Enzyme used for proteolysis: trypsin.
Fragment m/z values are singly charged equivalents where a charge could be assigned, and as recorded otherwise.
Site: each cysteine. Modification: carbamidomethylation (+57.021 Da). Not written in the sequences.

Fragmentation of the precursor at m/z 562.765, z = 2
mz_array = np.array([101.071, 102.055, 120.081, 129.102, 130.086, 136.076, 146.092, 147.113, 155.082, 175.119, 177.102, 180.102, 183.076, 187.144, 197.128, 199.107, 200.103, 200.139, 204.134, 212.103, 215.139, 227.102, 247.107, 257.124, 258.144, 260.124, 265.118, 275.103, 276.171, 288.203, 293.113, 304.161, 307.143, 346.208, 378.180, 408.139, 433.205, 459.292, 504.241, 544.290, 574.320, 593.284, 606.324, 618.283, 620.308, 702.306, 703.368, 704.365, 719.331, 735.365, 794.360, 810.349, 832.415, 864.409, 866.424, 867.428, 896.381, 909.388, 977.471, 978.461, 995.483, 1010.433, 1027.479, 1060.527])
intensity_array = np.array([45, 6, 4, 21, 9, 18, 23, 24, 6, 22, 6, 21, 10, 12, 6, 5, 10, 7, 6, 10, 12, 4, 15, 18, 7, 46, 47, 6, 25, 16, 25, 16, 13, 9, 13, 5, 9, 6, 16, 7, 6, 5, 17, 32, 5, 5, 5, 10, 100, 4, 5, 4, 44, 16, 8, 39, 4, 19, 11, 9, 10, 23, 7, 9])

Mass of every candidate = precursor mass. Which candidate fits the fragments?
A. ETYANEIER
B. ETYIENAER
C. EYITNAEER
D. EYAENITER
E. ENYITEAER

(C)

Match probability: 0.99
Interpreted peaks: 102.055 = a1 | 136.076 = imm(Y) | 175.119 = y1 | 265.118 = a2 | 275.103 = b2-H2O | 293.113 = b2 | 304.161 = y2 | 433.205 = y3 | 504.241 = y4 | 618.283 = y5 | 702.306 = y6-NH3 | 719.331 = y6 | 832.415 = y7 | 977.471 = y8-H2O | 978.461 = y8-NH3 | 995.483 = y8